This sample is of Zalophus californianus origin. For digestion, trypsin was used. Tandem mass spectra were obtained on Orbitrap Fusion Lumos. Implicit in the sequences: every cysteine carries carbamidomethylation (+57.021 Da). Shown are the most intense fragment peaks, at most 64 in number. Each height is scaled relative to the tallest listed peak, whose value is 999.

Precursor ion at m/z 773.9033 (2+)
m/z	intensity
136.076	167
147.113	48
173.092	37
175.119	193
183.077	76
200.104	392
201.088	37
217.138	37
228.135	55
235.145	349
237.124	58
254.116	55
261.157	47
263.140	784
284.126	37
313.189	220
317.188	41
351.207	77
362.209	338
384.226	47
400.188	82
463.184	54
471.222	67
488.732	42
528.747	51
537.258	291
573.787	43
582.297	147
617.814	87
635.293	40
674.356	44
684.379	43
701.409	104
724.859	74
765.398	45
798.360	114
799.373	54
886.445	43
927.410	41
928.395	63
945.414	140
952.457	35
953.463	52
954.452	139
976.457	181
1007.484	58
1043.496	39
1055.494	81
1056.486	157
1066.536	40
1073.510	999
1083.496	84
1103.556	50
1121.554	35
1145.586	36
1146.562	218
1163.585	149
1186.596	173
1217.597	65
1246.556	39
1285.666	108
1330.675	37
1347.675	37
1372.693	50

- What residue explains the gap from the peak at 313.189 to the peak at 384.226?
  With a residue mass of 71.037, alanine (A) matches the gap of 71.037.

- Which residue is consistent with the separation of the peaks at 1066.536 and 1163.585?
  Taking the difference yields 97.049, in agreement with proline (P), residue mass 97.053.

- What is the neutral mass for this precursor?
  That works out to 1545.792 Da: (m/z − 1.00728) × 2.

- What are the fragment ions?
  y1 +R 175.12
y5 701.41
y8 +YSD 1066.54
y9 +P 1163.59
y9 2+ 582.30
y10 2+ +A 617.81
y11 2+ +L 674.36
b2 +AQ 200.10
b3 +L 313.19
b4 +A 384.23
b12 1372.69
y5-NH3 684.38
y7-NH3 886.45
y9-H2O 1145.59
y9-NH3 1146.56
y9-NH3 2+ 573.79
y10-NH3 1217.60
y11-NH3 1330.68
b2-NH3 183.08
p-NH3 2+ 765.40
int. PYSD 463.18
immonium Y 136.08

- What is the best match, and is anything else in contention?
  AQLAPYSDQLRER
Estimated confidence: firm, 99%
Probably co-isolated: AETYEGVYQCTAR (2+), giving b2 201.09, y5 635.29, y6 798.36, y8 954.45, y9 1083.50, y10 1246.56